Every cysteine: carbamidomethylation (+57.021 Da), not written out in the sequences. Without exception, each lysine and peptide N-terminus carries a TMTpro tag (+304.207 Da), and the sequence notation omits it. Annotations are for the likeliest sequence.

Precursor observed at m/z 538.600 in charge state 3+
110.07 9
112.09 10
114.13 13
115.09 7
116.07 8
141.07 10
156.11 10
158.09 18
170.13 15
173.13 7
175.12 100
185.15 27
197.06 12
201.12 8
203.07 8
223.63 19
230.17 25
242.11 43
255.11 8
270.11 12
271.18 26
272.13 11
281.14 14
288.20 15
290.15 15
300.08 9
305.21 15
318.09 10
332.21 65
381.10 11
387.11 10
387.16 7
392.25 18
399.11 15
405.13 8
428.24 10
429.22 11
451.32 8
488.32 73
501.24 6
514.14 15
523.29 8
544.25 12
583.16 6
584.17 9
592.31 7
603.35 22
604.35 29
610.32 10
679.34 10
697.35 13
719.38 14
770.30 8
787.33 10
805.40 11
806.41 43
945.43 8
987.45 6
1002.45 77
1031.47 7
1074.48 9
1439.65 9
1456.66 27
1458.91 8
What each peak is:
  112.09 imm(R-NH3)
  158.09 y1-NH3
  175.12 y1
  223.63 y3++
  272.13 y2-H2O
  281.14 y4++
  290.15 y2
  305.21 tag ion
  387.16 DDR internal
  392.25 b1
  428.24 y3-H2O
  429.22 y3-NH3
  523.29 b2
  544.25 y4-NH3
  592.31 b3-H2O
  610.32 b3
  679.34 b4-H2O
  697.35 b4
  787.33 y6-NH3
  987.45 y8-NH3
  1074.48 y9-NH3
Assignment: SMSSLQDDRDR
Match confidence: secure
PTMs: only the fixed ones | Formula: C57[13C]7H109N19[15N]2O25S | Intensity explained: 30% | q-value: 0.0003 | Source protein: Golgb1 protein (Golgb1, B2RWW2) | Precursor neutral mass: 1612.778 Da | Order not shown by the fragments: L5-D7

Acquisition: The origin of the sample is Mus musculus. Sample conditions: material: chondrocytes; extract: total protein (unenriched); fraction: 06. The enzyme used for digestion was trypsin. Instrument of acquisition: Orbitrap Fusion Lumos.